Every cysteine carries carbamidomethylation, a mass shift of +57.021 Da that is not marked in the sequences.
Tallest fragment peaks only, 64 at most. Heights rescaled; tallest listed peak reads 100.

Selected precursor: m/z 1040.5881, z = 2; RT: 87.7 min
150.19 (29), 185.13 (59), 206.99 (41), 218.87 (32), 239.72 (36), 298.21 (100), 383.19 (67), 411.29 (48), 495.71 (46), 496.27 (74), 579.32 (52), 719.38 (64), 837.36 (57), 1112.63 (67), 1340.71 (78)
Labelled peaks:
  1112.63 y10
  1340.71 y12
  185.13 b2
  298.21 b3
  411.29 b4
Peptide: ALLISEIPMPEQALQTVVK
Assignment confidence: 90%
Chemical formula: C94H162N22O28S | Theoretical neutral mass: 2079.1650 Da | Explained intensity: 41% | Cleavages seen: 5 of 18 | Peptide ends: one end was not made by the enzyme | Stretches of unproven order: A1-L2, S5-I7, P8-M9, P10-K19

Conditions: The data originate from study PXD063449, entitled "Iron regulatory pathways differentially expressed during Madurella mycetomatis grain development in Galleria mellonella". The sample analysed here came from Madurella mycetomatis. Recorded for this sample: strain: MM55; material: mycelia; treatment: iron limitation; time: 7 days; medium: iron-deplete yeast nitrogen base with glucose and glutamine, pH 6.5; extract: SDS lysate, FASP tryptic digest. Enzymatic digestion was performed using trypsin. The fragmentation method was HCD, and the measurements were made on Q Exactive.